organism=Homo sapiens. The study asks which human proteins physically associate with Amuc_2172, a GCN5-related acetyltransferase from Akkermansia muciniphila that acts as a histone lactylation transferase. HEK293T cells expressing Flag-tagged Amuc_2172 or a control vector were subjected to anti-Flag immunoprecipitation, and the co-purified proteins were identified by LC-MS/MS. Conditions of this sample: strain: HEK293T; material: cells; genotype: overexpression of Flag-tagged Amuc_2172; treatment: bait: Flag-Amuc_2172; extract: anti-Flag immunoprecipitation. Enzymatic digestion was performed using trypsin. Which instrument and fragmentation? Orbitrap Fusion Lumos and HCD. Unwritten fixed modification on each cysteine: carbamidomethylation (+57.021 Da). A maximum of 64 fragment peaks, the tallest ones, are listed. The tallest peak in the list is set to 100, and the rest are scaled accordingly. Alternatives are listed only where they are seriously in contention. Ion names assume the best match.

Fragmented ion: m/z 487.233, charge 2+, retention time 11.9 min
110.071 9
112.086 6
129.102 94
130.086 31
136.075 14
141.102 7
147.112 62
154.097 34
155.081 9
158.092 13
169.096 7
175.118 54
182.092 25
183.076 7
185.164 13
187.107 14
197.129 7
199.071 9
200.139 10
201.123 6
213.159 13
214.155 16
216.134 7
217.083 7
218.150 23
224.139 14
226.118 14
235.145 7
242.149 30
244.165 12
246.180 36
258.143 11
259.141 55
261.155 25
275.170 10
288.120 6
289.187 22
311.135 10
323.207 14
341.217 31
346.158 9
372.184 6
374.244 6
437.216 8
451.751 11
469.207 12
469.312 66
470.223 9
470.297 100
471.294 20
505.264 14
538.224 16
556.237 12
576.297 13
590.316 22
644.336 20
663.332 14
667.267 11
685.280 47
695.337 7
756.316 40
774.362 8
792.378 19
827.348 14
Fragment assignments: y(1) 147.11; y(2) 218.15; y(3) 289.19; y(5) 505.26; y(6) 576.30; y(7) 663.33; y(8) 774.36; b(3) 311.14; b(5) 469.21; b(6) 556.24; b(7) 685.28; b(8) 756.32; b(9) 827.35; y(1)-H2O 129.10; y(1)-NH3 130.09; y(2)-H2O 200.14; y(2)-NH3 201.12; b(2)-H2O 182.09; b(2)-NH3 183.08; b(6)-H2O 538.22; b(7)-H2O 667.27; int ASE 288.12
Call: QAE(-18.01)SASEAAK
Est. probability: 80%
Could also be: something unlisted (20%)